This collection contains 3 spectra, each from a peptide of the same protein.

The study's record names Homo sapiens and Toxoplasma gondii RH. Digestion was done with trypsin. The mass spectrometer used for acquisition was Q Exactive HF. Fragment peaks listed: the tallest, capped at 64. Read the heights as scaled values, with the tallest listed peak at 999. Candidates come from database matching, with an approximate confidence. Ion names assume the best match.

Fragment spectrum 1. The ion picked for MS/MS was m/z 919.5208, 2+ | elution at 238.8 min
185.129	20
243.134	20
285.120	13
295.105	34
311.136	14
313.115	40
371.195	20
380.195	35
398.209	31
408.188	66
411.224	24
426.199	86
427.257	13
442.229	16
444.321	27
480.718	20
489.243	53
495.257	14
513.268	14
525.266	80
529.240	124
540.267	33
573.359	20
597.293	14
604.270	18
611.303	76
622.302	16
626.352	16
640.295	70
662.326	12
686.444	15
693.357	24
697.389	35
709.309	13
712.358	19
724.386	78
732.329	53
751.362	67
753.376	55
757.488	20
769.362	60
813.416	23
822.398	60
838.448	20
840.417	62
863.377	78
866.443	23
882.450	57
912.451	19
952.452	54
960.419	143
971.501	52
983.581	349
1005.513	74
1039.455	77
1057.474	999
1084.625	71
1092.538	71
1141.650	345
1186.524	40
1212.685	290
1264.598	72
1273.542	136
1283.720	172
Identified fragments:
185.129 b2
371.195 LEQ internal
411.224 PEAL internal
427.257 b4
442.229 LEQA internal
444.321 y4
540.267 PEALE internal
573.359 y5
611.303 PEALEA internal
626.352 b6
686.444 y6
697.389 b7
757.488 y7
983.581 y9
1084.625 y10
1141.650 y11
1212.685 y12
1283.720 y13
Shortlist:
* ALLEQAAGTPEALEAIIK 99%

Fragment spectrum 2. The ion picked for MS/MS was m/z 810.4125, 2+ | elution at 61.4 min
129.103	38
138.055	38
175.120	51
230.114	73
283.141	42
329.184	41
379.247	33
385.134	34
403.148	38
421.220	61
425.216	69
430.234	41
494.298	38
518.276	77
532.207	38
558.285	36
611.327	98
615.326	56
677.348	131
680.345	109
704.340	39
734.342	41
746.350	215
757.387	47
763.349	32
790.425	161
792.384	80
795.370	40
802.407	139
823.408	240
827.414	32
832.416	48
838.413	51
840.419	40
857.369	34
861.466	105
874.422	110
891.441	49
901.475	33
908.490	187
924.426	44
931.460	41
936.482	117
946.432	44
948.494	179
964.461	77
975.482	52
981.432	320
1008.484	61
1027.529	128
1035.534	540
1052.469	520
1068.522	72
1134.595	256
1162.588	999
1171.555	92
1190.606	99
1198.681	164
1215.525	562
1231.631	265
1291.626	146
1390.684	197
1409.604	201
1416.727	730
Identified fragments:
175.120 y1
230.114 b2
329.184 b3
611.327 y5
823.408 y7
1162.588 y10
1291.626 y11
Shortlist:
* TQVEPELPDAVHER 90%

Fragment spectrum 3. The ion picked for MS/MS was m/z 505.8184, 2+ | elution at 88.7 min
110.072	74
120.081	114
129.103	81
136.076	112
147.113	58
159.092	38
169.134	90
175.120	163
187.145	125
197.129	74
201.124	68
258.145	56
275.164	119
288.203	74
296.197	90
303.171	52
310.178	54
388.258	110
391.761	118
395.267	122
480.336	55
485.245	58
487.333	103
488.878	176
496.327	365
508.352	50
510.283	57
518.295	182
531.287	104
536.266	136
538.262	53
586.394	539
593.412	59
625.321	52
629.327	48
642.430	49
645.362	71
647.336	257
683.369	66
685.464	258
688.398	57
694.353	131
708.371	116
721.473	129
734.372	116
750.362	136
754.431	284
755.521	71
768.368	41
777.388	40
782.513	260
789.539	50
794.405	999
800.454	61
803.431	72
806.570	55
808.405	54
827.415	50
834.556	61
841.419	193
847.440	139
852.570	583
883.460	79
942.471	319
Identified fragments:
129.103 y1-H2O
147.113 y1
201.124 a2
258.145 y2-NH3
388.258 y3
391.761 y7++
586.394 y5
685.464 y6
782.513 y7
Shortlist:
* IDPVVVLQK 99%
Probably mixed in: RPLILQLR [z=2] - y1 175.120, y2 288.203, b5 593.412, y5 642.430, b6 721.473, y6 755.521, b7 834.556, y7 852.570

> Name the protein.
Fusaric acid resistance-like protein (BN1205_032610, V4Z9B7, Toxoplasma gondii).